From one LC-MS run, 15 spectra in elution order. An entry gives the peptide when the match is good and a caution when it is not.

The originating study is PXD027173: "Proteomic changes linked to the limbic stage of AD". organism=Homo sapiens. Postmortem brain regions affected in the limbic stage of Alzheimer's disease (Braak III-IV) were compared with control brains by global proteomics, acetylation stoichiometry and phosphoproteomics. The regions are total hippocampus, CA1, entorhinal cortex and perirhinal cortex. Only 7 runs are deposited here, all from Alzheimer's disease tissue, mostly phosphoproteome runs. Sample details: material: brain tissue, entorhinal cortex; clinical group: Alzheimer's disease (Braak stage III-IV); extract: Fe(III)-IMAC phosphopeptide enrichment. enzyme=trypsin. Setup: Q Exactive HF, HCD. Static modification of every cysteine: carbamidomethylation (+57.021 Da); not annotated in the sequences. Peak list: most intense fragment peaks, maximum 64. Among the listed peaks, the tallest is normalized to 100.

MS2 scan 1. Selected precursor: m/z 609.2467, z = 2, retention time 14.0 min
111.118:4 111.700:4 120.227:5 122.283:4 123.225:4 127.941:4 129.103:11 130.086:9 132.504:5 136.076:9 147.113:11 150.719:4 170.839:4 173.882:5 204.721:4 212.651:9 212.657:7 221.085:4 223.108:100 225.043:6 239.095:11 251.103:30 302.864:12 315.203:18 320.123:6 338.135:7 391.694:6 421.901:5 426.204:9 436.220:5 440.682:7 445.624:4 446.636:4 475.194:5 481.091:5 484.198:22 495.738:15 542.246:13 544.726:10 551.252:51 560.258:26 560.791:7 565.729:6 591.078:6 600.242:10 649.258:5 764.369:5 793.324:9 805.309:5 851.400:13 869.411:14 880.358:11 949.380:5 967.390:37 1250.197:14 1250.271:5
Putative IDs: {"SYSSSHSS[+79.9663]PAK": 0.75, "SYSSSHS[+79.9663]SPAK": 0.20}
Localization is not certain.
Species: Homo sapiens
Identified fragments for the leading candidate: 147.11 -> y1+, 315.20 -> y3+, 793.32 -> y7+, 880.36 -> y8+, 440.68 -> y8++, 967.39 -> y9+, 484.20 -> y9++, 565.73 -> y10++, 251.10 -> b2+, 338.14 -> b3+, 649.26 -> b6+, 129.10 -> y1-H2O+, 130.09 -> y1-NH3+, 391.69 -> y8-H3PO4++, 869.41 -> y9-H3PO4+, 949.38 -> y9-H2O+, 475.19 -> y9-H2O++, 320.12 -> b3-H2O+, 805.31 -> b8-H3PO4+, 223.11 -> a2+, 560.26 -> p-H3PO4++, 600.24 -> p-H2O++, 136.08 -> Y immonium

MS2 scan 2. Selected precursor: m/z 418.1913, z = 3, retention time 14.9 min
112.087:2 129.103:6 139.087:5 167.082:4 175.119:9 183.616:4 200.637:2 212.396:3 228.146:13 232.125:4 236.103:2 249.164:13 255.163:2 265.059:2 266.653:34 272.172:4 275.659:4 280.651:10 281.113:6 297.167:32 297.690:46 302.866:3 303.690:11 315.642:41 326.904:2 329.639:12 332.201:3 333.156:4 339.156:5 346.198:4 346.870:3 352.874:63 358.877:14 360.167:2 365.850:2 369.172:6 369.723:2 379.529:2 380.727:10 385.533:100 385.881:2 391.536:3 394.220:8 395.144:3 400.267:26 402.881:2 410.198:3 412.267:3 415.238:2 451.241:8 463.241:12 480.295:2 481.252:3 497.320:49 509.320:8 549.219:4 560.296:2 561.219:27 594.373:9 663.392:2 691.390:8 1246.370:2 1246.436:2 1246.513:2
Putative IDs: {"RAS[+79.9663]PS[+79.9663]PPPKR": 0.99}
Formula: C47H83N17O19P2; Backbone bonds with an ion: 6 of 9; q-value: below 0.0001; Species: Homo sapiens
Identified fragments: 175.12 -> y1+, 400.27 -> y3+, 200.64 -> y3++, 497.32 -> y4+, 249.16 -> y4++, 594.37 -> y5+, 297.69 -> y5++, 228.15 -> b2+, 395.14 -> b3+, 480.30 -> y4-NH3+, 663.39 -> y6-H3PO4+, 332.20 -> y6-H3PO4++, 380.73 -> y7-H3PO4++, 297.17 -> b3-H3PO4+, 394.22 -> b4-H3PO4+, 561.22 -> b5-H3PO4+, 281.11 -> b5-H3PO4++, 329.64 -> b6-H3PO4++, 385.53 -> p-H3PO4+++, 265.06 -> internal S[+79.9663]P, 112.09 -> R-NH3 immonium

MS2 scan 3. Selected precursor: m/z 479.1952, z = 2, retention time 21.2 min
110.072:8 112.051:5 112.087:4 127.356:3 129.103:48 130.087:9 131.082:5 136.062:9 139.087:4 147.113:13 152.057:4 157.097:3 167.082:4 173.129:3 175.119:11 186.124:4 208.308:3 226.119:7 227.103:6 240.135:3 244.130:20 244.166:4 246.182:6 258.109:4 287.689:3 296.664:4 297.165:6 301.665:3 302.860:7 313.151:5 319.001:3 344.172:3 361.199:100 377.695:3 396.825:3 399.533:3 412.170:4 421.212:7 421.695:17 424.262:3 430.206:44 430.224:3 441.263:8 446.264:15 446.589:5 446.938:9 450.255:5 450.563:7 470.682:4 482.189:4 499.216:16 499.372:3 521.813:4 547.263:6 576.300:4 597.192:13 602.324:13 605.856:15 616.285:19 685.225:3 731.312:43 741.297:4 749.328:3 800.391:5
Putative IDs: {"KDS[+79.9663]ADWR": 0.99}
Formula: C37H57N12O16P; Backbone bonds with an ion: 4 of 6; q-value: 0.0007; Species: Homo sapiens
Identified fragments: 175.12 -> y1+, 361.20 -> y2+, 547.26 -> y4+, 244.13 -> b2+, 597.19 -> b5+, 344.17 -> y2-NH3+, 616.29 -> y5-H3PO4+, 731.31 -> y6-H3PO4+, 226.12 -> b2-H2O+, 227.10 -> b2-NH3+, 313.15 -> b3-H3PO4+, 499.22 -> b5-H3PO4+, 430.21 -> p-H3PO4++, 470.68 -> p-NH3++, 112.09 -> R-NH3 immonium

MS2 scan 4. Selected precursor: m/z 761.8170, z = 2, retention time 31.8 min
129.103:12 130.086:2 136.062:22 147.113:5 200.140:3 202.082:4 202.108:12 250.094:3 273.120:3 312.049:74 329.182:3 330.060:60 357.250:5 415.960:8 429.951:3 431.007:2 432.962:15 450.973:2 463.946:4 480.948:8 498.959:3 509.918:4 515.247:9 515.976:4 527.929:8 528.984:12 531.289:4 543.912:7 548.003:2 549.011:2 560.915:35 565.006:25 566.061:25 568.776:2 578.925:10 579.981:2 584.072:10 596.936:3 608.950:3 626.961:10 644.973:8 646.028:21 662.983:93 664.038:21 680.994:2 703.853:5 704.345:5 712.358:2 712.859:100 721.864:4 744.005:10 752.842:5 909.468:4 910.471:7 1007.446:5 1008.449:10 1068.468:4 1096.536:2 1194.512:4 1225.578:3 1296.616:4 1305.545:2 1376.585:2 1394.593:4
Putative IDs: {"SNATNS[+79.9663]SYSPTTGR": 0.20, "SNATNSSYS[+79.9663]PTTGR": 0.15, "SNAT[+79.9663]NSSYSPTTGR": 0.15, "SNATNSS[+79.9663]YSPTTGR": 0.10}
Localization is not certain.
Identified fragments for the leading candidate: 531.29 -> y5+, 202.08 -> b2+, 273.12 -> b3+

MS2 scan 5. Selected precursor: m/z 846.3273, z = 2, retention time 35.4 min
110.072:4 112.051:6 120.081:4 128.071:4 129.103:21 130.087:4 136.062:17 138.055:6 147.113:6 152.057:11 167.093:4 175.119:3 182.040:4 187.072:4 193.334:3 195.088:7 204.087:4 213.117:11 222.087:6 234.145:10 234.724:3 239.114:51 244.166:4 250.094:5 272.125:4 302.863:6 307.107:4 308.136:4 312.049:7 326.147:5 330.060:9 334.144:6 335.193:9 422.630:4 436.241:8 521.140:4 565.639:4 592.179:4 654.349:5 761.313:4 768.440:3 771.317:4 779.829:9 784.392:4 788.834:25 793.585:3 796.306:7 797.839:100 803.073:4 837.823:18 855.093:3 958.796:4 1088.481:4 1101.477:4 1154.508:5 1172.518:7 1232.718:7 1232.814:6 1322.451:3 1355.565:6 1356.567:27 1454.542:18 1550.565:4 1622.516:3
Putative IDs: {"THS[+79.9663]DASDDEAFTTSK": 0.75, "THSDAS[+79.9663]DDEAFTTSK": 0.25}
Localization is not certain.
Species: Homo sapiens
Identified fragments for the leading candidate: 147.11 -> y1+, 234.15 -> y2+, 335.19 -> y3+, 436.24 -> y4+, 654.35 -> y6+, 239.11 -> b2+, 521.14 -> b4+, 592.18 -> b5+, 129.10 -> y1-H2O+, 130.09 -> y1-NH3+, 1355.57 -> y13-H3PO4+, 308.14 -> b3-H3PO4+, 110.07 -> H immonium, 120.08 -> F immonium

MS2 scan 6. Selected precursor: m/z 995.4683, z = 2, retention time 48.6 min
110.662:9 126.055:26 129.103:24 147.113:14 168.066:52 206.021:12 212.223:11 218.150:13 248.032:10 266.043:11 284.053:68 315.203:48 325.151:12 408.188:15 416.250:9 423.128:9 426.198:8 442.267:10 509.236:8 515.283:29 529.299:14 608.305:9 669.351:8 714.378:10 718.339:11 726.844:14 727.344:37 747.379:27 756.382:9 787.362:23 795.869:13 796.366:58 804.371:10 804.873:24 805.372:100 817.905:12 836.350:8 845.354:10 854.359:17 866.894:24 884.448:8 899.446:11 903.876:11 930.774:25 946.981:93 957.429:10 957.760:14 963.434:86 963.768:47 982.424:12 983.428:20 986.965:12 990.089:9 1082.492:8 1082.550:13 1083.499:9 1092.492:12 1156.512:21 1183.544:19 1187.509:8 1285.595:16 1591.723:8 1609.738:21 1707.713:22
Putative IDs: {"RSSQPS[+79.9663]PTAVPASDSPPTK": 0.40, "RSSQPSPT[+79.9663]AVPASDSPPTK": 0.05, "RSS[+79.9663]QPSPTAVPASDSPPTK": 0.05}
Localization is not certain.
Identified fragments for the leading candidate: 147.11 -> y1+, 442.27 -> y4+, 529.30 -> y5+, 899.45 -> y9+, 129.10 -> y1-H2O+, 986.97 -> p-NH3++

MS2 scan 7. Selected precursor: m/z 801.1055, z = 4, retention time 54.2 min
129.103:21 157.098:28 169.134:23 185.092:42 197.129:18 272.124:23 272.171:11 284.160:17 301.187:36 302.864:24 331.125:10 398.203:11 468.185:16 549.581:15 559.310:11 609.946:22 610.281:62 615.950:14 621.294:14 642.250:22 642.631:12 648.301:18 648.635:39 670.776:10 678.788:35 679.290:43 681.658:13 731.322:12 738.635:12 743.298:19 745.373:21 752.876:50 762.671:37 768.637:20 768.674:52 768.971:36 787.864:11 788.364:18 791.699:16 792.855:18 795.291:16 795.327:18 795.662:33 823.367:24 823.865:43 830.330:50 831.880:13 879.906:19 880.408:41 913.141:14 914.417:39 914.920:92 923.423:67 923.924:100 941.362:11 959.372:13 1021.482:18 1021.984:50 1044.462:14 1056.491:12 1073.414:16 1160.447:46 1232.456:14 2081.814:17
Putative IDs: {"SPSPSSPAAVNHHSSSDISPVSNESTSSS[+79.9663]PGK": 0.80}
Identified fragments: 301.19 -> y3+, 468.19 -> y4+, 642.25 -> y6+, 743.30 -> y7+, 830.33 -> y8+, 959.37 -> y9+, 1073.41 -> y10+, 1160.45 -> y11+, 678.79 -> y13++, 185.09 -> b2+, 272.12 -> b3+, 823.37 -> b17++, 879.91 -> b18++, 923.42 -> b19++, 615.95 -> b19+++, 648.30 -> b20+++, 1021.48 -> b21++, 129.10 -> y1-H2O+, 284.16 -> y3-NH3+, 941.36 -> y9-H2O+, 914.42 -> b19-H2O++, 1056.49 -> b22-NH3++, 157.10 -> a2+, 331.13 -> internal SNE, 398.20 -> internal PVSN, 648.64 -> b20+++ isotope, 679.29 -> y13++ isotope, 823.87 -> b17++ isotope, 923.92 -> b19++ isotope

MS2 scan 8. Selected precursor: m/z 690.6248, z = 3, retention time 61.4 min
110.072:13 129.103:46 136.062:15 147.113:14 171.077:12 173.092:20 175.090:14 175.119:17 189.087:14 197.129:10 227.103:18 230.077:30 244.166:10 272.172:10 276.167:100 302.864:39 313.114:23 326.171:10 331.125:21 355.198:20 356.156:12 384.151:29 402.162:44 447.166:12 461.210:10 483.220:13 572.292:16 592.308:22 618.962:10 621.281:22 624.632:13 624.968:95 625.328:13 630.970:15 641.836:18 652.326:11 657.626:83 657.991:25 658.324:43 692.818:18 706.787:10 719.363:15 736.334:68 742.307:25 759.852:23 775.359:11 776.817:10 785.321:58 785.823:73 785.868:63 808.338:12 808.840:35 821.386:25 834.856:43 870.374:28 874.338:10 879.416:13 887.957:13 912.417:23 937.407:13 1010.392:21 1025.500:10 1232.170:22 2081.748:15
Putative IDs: {"GGDTAVSACQIHSDS[+79.9663]LDTR": 0.70, "GGDTAVSACQIHS[+79.9663]DSLDTR": 0.30}
Localization is not certain.
Species: Homo sapiens
Identified fragments for the leading candidate: 175.12 -> y1+, 276.17 -> y2+, 1010.39 -> y8+, 785.32 -> y13++, 834.86 -> y14++, 870.37 -> y15++, 230.08 -> b3+, 331.13 -> b4+, 402.16 -> b5+, 775.36 -> y7-H3PO4+, 912.42 -> y8-H3PO4+, 1025.50 -> y9-H3PO4+, 692.82 -> y12-H3PO4++, 736.33 -> y13-H3PO4++, 785.87 -> y14-H3PO4++, 821.39 -> y15-H3PO4++, 313.11 -> b4-H2O+, 384.15 -> b5-H2O+, 483.22 -> b6-H2O+, 173.09 -> internal TA, 447.17 -> internal SACQ, 110.07 -> H immonium, 785.82 -> y13++ isotope

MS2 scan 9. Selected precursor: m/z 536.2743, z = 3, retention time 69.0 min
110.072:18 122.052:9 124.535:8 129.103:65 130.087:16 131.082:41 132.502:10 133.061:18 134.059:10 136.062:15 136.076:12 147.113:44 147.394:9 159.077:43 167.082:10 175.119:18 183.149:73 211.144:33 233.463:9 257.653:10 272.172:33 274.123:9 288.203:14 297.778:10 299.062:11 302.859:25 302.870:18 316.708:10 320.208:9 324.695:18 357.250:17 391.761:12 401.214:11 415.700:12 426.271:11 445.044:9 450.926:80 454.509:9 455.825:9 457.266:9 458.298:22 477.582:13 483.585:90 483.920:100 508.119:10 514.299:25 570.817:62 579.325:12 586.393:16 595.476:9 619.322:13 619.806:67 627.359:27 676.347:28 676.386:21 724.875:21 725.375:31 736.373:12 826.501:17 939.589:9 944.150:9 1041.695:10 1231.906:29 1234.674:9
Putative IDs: {"ASPLSSDS[+79.9663]PVKTPIK": 0.90}
Formula: C67H116N17O26P; Backbone bonds with an ion: 8 of 14; Species: Homo sapiens
Identified fragments: 147.11 -> y1+, 357.25 -> y3+, 458.30 -> y4+, 586.39 -> y5+, 391.76 -> y7++, 619.81 -> y11++, 676.35 -> y12++, 724.88 -> y13++, 483.59 -> y13+++, 159.08 -> b2+, 129.10 -> y1-H2O+, 130.09 -> y1-NH3+, 426.27 -> y8-H3PO4++, 570.82 -> y11-H3PO4++, 627.36 -> y12-H3PO4++, 131.08 -> a2+, 483.92 -> y13+++ isotope, 725.38 -> y13++ isotope

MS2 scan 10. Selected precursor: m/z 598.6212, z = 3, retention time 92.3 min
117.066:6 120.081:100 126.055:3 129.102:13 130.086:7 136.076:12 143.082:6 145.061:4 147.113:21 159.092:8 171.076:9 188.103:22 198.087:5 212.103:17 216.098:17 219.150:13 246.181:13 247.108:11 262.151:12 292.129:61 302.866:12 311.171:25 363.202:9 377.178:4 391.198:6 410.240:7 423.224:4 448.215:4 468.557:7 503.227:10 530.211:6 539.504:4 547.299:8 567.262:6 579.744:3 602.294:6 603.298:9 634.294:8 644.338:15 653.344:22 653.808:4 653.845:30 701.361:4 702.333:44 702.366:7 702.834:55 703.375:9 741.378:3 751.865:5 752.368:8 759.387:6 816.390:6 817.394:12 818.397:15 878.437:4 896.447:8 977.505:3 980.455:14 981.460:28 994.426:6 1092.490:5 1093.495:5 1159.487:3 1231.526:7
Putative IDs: {"SGFVPNVVHSS[+79.9663]EEVVK": 0.55, "SGFVPNVVHS[+79.9663]SEEVVK": 0.45}
Localization is not certain.
Species: Homo sapiens
Identified fragments for the leading candidate: 147.11 -> y1+, 246.18 -> y2+, 994.43 -> y8+, 1093.50 -> y9+, 653.81 -> y11++, 702.33 -> y12++, 751.87 -> y13++, 145.06 -> b2+, 292.13 -> b3+, 391.20 -> b4+, 602.29 -> b6+, 701.36 -> b7+, 129.10 -> y1-H2O+, 130.09 -> y1-NH3+, 759.39 -> y7-H3PO4+, 896.45 -> y8-H3PO4+, 653.34 -> y12-H3PO4++, 816.39 -> y14-H2O++, 117.07 -> a2+, 363.20 -> a4+, 212.10 -> internal PN, 311.17 -> internal VPN, 410.24 -> internal VPNV, 547.30 -> internal PNVVH, 120.08 -> F immonium, 653.85 -> y12-H3PO4++ isotope, 702.83 -> y12++ isotope, 752.37 -> y13++ isotope

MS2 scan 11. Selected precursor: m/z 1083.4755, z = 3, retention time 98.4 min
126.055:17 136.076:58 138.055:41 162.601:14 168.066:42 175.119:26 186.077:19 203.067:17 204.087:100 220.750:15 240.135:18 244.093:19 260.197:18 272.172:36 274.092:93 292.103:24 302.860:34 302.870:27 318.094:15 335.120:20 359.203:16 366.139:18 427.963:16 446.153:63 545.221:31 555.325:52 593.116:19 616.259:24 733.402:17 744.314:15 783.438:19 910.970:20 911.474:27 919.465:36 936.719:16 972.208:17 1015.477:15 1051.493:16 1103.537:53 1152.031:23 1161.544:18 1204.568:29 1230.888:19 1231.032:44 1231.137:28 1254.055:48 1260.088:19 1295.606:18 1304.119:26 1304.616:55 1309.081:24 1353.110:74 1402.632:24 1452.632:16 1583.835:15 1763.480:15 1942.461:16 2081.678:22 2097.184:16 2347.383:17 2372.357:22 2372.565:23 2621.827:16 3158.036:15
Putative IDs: {"DSDQVAQSDGEES[+79.9663]PAAEEQLLGEHIKEEK": 0.90}
Formula: C130H207N36O59P; Backbone bonds with an ion: 9 of 28; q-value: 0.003; Species: Homo sapiens
Identified fragments: 783.44 -> y6+, 910.97 -> y16++, 1152.03 -> y20++, 203.07 -> b2+, 318.09 -> b3+, 446.15 -> b4+, 545.22 -> b5+, 616.26 -> b6+, 744.31 -> b7+, 911.47 -> y16++ isotope

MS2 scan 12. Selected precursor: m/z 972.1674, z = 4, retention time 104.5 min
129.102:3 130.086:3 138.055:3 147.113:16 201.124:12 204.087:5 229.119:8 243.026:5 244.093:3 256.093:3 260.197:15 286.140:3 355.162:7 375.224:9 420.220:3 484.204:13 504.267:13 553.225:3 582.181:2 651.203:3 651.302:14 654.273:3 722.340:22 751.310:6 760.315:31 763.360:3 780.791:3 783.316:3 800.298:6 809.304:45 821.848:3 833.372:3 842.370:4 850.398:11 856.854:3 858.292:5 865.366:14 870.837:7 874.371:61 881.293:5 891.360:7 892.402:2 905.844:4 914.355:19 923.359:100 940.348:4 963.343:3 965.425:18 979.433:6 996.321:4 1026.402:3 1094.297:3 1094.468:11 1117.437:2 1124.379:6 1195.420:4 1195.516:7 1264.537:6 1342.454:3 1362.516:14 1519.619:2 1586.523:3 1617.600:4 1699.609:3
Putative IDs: {"SSSPAPEFLASS[+79.9663]PPDNKSPDEATAADQESEDDLSASR": 0.15, "SSS[+79.9663]PAPEFLASSPPDNKSPDEATAADQESEDDLSASR": 0.15, "SSSPAPEFLASSPPDNKS[+79.9663]PDEATAADQESEDDLSASR": 0.10, "S[+79.9663]SSPAPEFLASSPPDNKSPDEATAADQESEDDLSASR": 0.05}
Localization is not certain.
Identified fragments for the leading candidate: 420.22 -> y4+, 763.36 -> y7+, 892.40 -> y8+, 979.43 -> y9+, 833.37 -> y16++, 244.09 -> b3-H2O+

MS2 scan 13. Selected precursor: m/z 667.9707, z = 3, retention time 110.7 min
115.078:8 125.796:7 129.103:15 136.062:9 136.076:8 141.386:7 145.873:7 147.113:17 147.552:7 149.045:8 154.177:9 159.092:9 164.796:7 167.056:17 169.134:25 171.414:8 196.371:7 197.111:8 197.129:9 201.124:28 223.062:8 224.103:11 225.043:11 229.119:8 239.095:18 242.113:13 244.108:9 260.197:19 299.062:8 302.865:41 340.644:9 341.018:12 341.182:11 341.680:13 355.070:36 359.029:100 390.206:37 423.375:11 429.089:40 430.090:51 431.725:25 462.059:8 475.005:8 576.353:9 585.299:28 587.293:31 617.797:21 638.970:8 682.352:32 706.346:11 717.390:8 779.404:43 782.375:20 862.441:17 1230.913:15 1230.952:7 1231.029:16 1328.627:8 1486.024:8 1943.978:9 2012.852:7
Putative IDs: {"GSPVSEIGWET[+79.9663]PPPESPR": 0.90}
Formula: C85H129N22O32P; Backbone bonds with an ion: 5 of 17; Species: Homo sapiens
Identified fragments: 585.30 -> y5+, 682.35 -> y6+, 341.68 -> y6++, 779.40 -> y7+, 390.21 -> y7++, 242.11 -> b3+, 341.18 -> b4+, 862.44 -> y8-H3PO4+, 431.73 -> y8-H3PO4++, 617.80 -> y11-H3PO4++, 782.38 -> y14-H3PO4++, 224.10 -> b3-H2O+, 159.09 -> W immonium

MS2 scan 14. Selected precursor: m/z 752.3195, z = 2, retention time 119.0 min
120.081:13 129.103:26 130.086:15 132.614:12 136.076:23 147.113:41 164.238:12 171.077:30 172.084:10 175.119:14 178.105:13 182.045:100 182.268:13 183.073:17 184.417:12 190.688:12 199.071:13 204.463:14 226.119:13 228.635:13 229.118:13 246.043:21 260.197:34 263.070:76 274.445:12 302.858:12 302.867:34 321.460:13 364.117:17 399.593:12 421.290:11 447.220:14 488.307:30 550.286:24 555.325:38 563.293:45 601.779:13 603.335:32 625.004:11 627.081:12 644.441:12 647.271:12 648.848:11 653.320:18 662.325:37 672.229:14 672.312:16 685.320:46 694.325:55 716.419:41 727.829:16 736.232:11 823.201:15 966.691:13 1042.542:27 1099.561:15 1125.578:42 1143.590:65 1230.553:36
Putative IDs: {"DM[+15.9949]TS[+79.9663]EQLDDILK": 0.98}
Formula: C58H99N14O28PS; Backbone bonds with an ion: 7 of 11; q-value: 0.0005; Species: Homo sapiens
Identified fragments: 147.11 -> y1+, 260.20 -> y2+, 488.31 -> y4+, 603.34 -> y5+, 716.42 -> y6+, 263.07 -> b2+, 364.12 -> b3+, 129.10 -> y1-H2O+, 130.09 -> y1-NH3+, 1042.54 -> y9-H3PO4+, 1143.59 -> y10-H3PO4+, 199.07 -> b2-CH4SO+

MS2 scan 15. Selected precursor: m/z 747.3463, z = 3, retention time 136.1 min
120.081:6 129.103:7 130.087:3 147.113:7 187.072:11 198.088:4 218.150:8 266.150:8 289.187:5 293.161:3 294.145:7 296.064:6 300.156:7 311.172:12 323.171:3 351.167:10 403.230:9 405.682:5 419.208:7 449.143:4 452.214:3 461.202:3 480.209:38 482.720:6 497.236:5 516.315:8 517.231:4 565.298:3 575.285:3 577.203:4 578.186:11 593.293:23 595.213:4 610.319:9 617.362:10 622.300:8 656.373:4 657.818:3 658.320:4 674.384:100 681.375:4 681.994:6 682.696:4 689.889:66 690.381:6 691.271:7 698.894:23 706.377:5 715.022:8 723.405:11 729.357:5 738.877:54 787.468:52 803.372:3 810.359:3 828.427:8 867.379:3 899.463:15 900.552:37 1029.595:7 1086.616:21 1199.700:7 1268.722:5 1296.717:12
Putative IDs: {"KDEWGLVAPIS[+79.9663]PGPLT[+79.9663]PM[+15.9949]R": 0.90}
Formula: C94H152N24O33P2S; Backbone bonds with an ion: 7 of 18; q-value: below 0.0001; Species: Homo sapiens
Identified fragments: 419.21 -> y3+, 810.36 -> y6+, 405.68 -> y6++, 867.38 -> y7+, 482.72 -> y8++, 729.36 -> b6+, 828.43 -> b7+, 899.46 -> b8+, 517.23 -> y9-H3PO4++, 622.30 -> y11-H3PO4++, 657.82 -> y12-H3PO4++, 658.32 -> y12-H3PO4++ isotope